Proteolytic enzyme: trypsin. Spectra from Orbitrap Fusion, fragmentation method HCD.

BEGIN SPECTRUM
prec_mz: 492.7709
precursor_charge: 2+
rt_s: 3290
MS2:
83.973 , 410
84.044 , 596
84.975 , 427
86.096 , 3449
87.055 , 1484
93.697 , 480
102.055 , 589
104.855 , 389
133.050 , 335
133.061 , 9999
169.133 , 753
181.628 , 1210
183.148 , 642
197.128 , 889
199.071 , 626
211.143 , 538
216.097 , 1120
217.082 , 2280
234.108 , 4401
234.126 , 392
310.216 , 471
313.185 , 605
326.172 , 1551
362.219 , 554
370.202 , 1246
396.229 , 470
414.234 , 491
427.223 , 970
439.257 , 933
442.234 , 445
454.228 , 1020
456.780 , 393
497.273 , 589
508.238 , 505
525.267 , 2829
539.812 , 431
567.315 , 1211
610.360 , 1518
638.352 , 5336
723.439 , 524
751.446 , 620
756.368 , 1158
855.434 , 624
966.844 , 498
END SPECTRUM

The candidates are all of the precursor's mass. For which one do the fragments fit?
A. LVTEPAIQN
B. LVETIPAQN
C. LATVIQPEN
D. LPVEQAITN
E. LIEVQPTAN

D, which is LPVEQAITN.

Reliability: 0.99
Fragment matches:
84.04	E-H2O immonium
86.10	L/I immonium
87.06	N immonium
102.06	E immonium
133.06	y(1)
169.13	int(PV-CO)
183.15	a(2)
197.13	int(PV)
211.14	b(2)
216.10	y(2)-H2O
217.08	y(2)-NH3
234.11	y(2)
310.22	b(3)
313.19	int(QAI)
326.17	int(PVE)
414.23	int(QAIT)
439.26	b(4)
454.23	int(PVEQ)
525.27	int(PVEQA)
567.32	b(5)
610.36	a(6)
638.35	b(6)
723.44	a(7)
751.45	b(7)